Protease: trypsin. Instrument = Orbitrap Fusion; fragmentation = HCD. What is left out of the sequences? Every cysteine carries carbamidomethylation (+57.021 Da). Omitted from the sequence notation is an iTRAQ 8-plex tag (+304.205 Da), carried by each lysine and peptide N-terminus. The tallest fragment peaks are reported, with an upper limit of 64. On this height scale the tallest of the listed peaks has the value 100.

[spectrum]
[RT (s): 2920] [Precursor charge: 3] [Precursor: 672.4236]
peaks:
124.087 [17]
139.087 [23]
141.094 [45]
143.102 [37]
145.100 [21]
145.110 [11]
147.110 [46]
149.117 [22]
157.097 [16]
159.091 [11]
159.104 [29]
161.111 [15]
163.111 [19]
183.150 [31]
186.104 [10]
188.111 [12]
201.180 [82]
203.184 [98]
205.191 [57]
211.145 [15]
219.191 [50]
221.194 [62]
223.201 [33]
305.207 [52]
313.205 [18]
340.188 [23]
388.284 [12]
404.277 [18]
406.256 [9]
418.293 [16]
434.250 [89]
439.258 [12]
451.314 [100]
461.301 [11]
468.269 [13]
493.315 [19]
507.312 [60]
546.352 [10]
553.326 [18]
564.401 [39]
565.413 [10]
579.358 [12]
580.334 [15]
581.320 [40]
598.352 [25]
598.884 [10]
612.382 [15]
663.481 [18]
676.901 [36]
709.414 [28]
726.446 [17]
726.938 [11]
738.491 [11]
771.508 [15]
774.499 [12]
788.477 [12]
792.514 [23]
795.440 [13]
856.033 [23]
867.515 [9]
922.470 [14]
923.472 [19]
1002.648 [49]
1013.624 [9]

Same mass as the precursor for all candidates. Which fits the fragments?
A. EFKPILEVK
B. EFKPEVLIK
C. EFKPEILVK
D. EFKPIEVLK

Answer: D (EFKPIEVLK).

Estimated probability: 99%
Assigned peaks: int(PIE) (340.188); a1 (406.256); b1 (434.250); y1 (451.314); y6-NH3²⁺ (493.315); b3²⁺ (507.312); a2 (553.326); y2 (564.401); b2 (581.320); b5²⁺ (612.382); y3 (663.481); b6²⁺ (676.901); b7²⁺ (726.446); y4-H2O (774.499); y4 (792.514); y6 (1002.648); b3 (1013.624)